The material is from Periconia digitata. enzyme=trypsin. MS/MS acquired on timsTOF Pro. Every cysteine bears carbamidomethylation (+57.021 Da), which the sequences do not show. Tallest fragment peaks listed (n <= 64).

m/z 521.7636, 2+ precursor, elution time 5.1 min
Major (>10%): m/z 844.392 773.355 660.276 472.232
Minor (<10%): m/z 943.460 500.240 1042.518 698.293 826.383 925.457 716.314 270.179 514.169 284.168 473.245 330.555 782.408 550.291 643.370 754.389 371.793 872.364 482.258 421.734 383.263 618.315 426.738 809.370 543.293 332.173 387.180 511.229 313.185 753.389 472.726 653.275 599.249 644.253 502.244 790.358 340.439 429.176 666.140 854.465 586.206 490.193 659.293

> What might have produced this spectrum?
* VVALCSEHK | almost certain, 99%

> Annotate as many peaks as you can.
{"y2": 284.17, "y4": 500.24, "y5": 660.28, "y6": 773.36, "y6^2": 387.18, "y7": 844.39, "y8": 943.46, "y8^2": 472.23, "b3": 270.18, "b4": 383.26, "b5": 543.29, "y7-H2O": 826.38, "y8-H2O": 925.46, "internal LCSE": 490.19, "internal CSEH": 514.17}

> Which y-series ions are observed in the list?
y2, y4, y5, y6, y7 and y8.

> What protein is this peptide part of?
40S ribosomal protein S12 (PDIGIT_LOCUS6139, A0A9W4UF03), residues 82 to 90.